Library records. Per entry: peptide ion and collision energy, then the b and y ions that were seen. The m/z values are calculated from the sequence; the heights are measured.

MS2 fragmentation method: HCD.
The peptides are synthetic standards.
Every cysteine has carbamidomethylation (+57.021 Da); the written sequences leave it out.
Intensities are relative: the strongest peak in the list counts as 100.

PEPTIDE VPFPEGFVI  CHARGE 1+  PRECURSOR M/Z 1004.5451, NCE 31
197.128	21	b2
231.170	5	y2
344.197	13	b3
441.250	6	b4
570.292	13	b5
627.314	11	b6
661.356	100	y6
774.382	42	b7
808.424	20	y7
873.451	21	b8
905.477	24	y8

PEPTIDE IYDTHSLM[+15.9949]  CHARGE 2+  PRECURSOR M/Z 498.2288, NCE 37
166.053	100	y1
277.155	13	b2
279.137	18	y2
366.169	21	y3
392.182	3	b3
503.228	63	y4
630.288	4	b5
717.320	34	b6
719.303	65	y6
882.366	55	y7

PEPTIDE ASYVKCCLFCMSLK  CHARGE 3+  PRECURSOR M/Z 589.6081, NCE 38
147.113	100	y1
159.076	38	b2
260.197	36	y2
322.140	14	b3
347.229	39	y3
393.188	10	y6^2
478.269	26	y4
638.300	56	y5
673.808	21	y10^2
709.334	12	b6
785.368	59	y6
869.364	11	b7
898.453	17	y7
1058.483	13	y8
1218.514	41	y9
1346.609	13	y10

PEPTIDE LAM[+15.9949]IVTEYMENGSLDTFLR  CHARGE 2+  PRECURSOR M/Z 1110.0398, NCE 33
175.119	39	y1
185.128	15	b2
288.203	11	y2
332.164	100	b3
435.271	13	y3
445.248	16	b4
536.319	67	y4
544.316	10	b5
651.346	17	y5
908.484	71	y8
1022.527	25	y9
1151.569	44	y10
1282.610	37	y11
1445.673	42	y12

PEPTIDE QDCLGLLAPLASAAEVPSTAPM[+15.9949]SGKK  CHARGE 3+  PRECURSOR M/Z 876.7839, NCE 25
147.113	4	y1
244.093	12	b2
404.123	22	b3
510.263	34	y10^2
517.208	14	b4
559.797	9	y11^2
574.229	5	b5
659.837	2	y13^2
663.349	15	y6
687.313	13	b6
734.387	6	y7
738.872	4	y15^2
774.390	9	y16^2
800.397	20	b7
830.932	3	y17^2
835.434	5	y8
871.434	100	b8
879.459	74	y18^2
914.977	60	y19^2
922.466	7	y9
971.519	55	y20^2
1019.519	97	y10
1028.061	13	y21^2
1056.572	54	y22^2
1081.571	6	b10
1113.114	12	y23^2
1118.587	12	y11
1193.129	13	y24^2
1247.630	10	y12
1318.667	7	y13
1476.736	6	y15
1510.757	6	b15

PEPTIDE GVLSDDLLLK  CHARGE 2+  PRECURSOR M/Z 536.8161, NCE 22
147.113	6	y1
157.097	48	b2
260.197	6	y2
270.181	29	b3
357.213	7	b4
373.281	3	y3
402.229	1	y7^2
458.771	100	y8^2
472.240	1	b5
486.365	2	y4
508.305	2	y9^2
587.267	1	b6
601.392	4	y5
700.351	1	b7
716.419	22	y6
803.451	92	y7
813.435	4	b8
916.535	86	y8
926.519	3	b9